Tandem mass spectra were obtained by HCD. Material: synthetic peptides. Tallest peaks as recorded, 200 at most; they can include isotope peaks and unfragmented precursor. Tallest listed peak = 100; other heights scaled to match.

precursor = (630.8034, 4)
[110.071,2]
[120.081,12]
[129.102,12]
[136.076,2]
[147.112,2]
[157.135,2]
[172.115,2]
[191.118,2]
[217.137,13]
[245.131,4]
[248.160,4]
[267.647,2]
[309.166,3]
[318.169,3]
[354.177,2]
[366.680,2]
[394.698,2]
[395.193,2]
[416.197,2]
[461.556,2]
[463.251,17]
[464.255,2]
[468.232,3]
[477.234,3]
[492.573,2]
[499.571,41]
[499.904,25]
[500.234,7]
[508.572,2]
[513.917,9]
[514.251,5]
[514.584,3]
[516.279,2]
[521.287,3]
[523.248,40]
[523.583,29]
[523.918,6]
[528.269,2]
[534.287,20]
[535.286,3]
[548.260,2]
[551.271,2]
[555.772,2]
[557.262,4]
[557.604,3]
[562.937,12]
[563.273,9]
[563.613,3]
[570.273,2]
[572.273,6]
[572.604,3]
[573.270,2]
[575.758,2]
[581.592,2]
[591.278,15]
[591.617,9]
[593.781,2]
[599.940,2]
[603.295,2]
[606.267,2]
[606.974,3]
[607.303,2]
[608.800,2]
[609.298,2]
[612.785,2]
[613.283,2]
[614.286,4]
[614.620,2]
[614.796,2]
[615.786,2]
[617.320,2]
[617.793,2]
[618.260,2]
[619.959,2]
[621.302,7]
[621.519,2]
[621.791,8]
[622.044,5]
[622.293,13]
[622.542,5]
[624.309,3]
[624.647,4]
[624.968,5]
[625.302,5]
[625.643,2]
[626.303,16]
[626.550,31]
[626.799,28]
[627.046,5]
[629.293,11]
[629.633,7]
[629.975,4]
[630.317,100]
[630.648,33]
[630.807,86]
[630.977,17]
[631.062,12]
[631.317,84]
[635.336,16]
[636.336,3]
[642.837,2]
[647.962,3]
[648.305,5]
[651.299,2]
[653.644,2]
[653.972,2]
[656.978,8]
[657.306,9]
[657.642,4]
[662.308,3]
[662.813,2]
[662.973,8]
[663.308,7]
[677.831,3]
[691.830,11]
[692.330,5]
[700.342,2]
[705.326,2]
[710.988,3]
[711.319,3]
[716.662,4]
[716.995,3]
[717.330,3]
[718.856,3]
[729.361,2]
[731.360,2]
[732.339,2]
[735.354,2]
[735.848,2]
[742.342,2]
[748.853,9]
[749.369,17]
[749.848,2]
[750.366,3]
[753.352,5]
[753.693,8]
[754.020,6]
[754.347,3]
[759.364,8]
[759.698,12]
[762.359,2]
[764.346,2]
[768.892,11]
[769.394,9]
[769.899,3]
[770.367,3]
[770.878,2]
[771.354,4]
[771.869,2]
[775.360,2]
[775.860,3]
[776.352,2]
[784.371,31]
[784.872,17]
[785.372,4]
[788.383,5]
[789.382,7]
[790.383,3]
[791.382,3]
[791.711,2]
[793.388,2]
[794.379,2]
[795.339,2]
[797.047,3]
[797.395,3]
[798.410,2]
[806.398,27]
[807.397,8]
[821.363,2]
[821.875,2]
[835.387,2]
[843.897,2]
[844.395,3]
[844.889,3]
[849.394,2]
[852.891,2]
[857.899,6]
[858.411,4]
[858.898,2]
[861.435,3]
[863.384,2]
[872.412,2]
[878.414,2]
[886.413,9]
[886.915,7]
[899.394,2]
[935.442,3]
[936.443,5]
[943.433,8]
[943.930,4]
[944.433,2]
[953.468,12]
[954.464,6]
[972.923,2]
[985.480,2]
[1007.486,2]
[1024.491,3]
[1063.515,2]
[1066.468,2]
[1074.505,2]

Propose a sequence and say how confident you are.
* MLKSVEQYHEHNAFGNTASQTK (0.99)

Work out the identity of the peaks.
110.071 (H immonium), 120.081 (F immonium), 129.102 (y1-H2O), 136.076 (Y immonium), 147.112 (y1), 217.137 (a2), 245.131 (b2), 248.160 (y2), 267.647 (y5²⁺), 309.166 (y6-H2O²⁺), 318.169 (y6²⁺), 366.680 (y7-NH3²⁺), 394.698 (y8-H2O²⁺), 395.193 (y8-NH3²⁺), 461.556 (b11³⁺), 463.251 (y4), 464.255 (y4+i), 468.232 (y9-H2O²⁺), 477.234 (y9²⁺), 499.571 (b12³⁺), 499.904 (b12³⁺+i), 500.234 (b12³⁺+2i), 516.279 (y5-H2O), 523.248 (b13³⁺), 523.583 (b13³⁺+i), 523.918 (b13³⁺+2i), 534.287 (y5), 535.286 (y5+i), 572.273 (b14³⁺), 572.604 (b14³⁺+i), 591.278 (b15³⁺), 591.617 (b15³⁺+i), 614.286 (b10-H2O²⁺), 614.796 (b10-NH3²⁺), 617.320 (y6-H2O), 626.303 (parent-H2O⁴⁺), 626.550 (parent-NH3⁴⁺), 626.799 (parent-NH3⁴⁺+i), 627.046 (parent-NH3⁴⁺+2i), 630.807 (parent⁴⁺), 631.062 (parent⁴⁺+i), 635.336 (y6), 636.336 (y6+i), 662.973 (b17³⁺), 663.308 (b17³⁺+i), 691.830 (b11²⁺), 692.330 (b11²⁺+i), 716.662 (y19³⁺), 716.995 (y19³⁺+i), 717.330 (y19³⁺+2i), 731.360 (y7-H2O), 732.339 (y7-NH3), 748.853 (b12²⁺), 749.369 (y7), 750.366 (y7+i), 759.364 (y20³⁺), 759.698 (y20³⁺+i), 762.359 (y14-H2O²⁺), 771.354 (y14²⁺), 775.360 (b13-H2O²⁺), 775.860 (b13-NH3²⁺), 784.371 (b13²⁺), 784.872 (b13²⁺+i), 785.372 (b13²⁺+2i), 788.383 (y8-H2O), 789.382 (y8-NH3), 790.383 (y8-NH3+i), 791.382 (y8-NH3+2i), 797.047 (y21³⁺), 798.410 (b7-H2O), 806.398 (y8), 807.397 (y8+i), 843.897 (y15-H2O²⁺), 844.395 (y15-H2O²⁺+i), 844.889 (y15-H2O²⁺+2i), 849.394 (b14-NH3²⁺), 852.891 (y15²⁺), 857.899 (b14²⁺), 886.413 (b15²⁺), 886.915 (b15²⁺+i), 935.442 (y9-H2O), 936.443 (y9-NH3), 943.433 (b16²⁺), 943.930 (b16²⁺+i), 944.433 (b16²⁺+2i), 953.468 (y9), 954.464 (y9+i), 972.923 (y17-NH3²⁺), 1007.486 (y10-NH3), 1024.491 (y10), 1074.505 (y19²⁺)

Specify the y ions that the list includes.
y1, y2, y4, y5, y6, y7, y8, y9, y10, y14, y15, y19, y20 and y21.